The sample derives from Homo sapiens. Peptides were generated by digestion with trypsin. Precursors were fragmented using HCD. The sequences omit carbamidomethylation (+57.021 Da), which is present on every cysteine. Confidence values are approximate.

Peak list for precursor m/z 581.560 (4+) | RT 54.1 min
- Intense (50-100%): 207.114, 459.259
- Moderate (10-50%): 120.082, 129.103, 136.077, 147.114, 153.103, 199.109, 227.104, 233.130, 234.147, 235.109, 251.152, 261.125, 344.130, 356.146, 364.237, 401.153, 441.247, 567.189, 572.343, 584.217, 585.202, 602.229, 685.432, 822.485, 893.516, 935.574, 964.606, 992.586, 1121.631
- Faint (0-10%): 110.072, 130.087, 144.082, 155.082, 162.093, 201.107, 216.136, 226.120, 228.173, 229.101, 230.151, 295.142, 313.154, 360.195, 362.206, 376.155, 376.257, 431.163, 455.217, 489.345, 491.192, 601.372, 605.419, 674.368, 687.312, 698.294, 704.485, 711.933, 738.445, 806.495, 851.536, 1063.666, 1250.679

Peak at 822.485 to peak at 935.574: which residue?
With a residue mass of 113.084, leucine or isoleucine (L/I) matches the gap of 113.089.

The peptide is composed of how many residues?
A total of 22 residues.

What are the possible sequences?
PMDSNGLADPYVKLHLLPGASK (prob. 0.99)

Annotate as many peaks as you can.
ion	m/z
imm(H)	110.072
y1-H2O	129.103
y1-NH3	130.087
imm(Y)	136.077
y1	147.114
internal PG	155.082
a2	201.107
y2-H2O	216.136
internal PGA	226.120
internal VK	228.173
b2	229.101
internal PY-CO	233.130
y2	234.147
internal LH	251.152
internal PY	261.125
internal PGAS	313.154
b3	344.130
internal PYV	360.195
y4	362.206
internal LHL	364.237
internal DPY	376.155
b4	431.163
y5-H2O	441.247
y5	459.259
y6	572.343
b6-H2O	584.217
b6-NH3	585.202
internal PYVKL	601.372
b6	602.229
y7	685.432
y13²⁺	711.933
y8	822.485
y9	935.574
y10	1063.666

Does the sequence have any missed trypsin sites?
1 missed, following K13.